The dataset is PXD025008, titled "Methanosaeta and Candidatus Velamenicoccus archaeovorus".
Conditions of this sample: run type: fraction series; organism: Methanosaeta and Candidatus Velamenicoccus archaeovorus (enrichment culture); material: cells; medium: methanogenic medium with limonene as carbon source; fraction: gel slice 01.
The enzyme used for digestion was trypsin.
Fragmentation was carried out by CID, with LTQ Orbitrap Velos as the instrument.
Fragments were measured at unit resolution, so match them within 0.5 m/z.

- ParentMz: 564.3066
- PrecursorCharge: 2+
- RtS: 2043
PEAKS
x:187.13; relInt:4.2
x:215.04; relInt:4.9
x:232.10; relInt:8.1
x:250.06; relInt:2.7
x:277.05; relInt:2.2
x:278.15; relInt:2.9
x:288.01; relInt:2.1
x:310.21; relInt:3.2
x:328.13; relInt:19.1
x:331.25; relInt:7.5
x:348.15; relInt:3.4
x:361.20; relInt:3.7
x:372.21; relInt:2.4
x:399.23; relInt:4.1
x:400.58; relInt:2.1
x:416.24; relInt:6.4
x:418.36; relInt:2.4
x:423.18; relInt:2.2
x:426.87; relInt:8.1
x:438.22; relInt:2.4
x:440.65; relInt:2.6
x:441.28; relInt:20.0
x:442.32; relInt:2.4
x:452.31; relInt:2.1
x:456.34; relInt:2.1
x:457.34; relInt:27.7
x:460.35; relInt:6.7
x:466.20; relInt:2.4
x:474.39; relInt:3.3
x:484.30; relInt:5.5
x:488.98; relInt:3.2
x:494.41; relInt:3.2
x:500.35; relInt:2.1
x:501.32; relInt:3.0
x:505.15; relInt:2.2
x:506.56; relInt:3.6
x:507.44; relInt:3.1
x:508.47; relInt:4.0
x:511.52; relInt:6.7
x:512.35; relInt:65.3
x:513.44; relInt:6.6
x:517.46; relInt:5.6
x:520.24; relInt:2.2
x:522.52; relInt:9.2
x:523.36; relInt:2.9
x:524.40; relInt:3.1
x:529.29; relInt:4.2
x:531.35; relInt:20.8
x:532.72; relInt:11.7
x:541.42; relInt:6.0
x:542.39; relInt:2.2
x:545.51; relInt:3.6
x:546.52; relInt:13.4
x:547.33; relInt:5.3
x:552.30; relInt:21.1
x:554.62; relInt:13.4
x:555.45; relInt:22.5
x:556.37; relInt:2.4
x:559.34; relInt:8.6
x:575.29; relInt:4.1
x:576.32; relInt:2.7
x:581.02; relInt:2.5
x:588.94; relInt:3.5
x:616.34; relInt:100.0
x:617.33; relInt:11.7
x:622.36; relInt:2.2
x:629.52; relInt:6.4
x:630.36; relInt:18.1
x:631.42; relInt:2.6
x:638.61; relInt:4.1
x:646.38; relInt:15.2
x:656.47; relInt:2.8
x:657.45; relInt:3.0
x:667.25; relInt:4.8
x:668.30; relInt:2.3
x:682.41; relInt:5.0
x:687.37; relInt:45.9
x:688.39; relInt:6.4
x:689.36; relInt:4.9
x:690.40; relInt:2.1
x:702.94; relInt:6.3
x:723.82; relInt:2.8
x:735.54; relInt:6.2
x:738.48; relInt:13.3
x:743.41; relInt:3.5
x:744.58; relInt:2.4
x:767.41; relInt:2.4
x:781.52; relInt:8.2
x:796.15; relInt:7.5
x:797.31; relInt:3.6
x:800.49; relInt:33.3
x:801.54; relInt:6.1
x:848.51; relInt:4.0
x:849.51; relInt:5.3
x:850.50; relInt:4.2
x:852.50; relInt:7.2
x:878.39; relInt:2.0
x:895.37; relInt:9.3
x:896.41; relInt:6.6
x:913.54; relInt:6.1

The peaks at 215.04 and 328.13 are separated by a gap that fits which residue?
The gap amounts to 113.09; the matching residue is leucine or isoleucine (L/I) at residue mass 113.08.

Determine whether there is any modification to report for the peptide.
No modifications to list.

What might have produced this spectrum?
DVILAGPTGER (0.98)

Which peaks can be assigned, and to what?
  187.13 a2
  215.04 b2
  310.21 b3-H2O
  328.13 b3
  361.20 y3
  441.28 b4
  442.32 b4 13C
  457.34 y9^2+
  494.41 b5-H2O
  512.35 b5
  513.44 b5 13C
  555.45 parent-H2O^2+
  559.34 y5
  616.34 y6
  617.33 y6 13C
  687.37 y7
  688.39 y7 13C
  767.41 b8
  800.49 y8
  801.54 y8 13C
  913.54 y9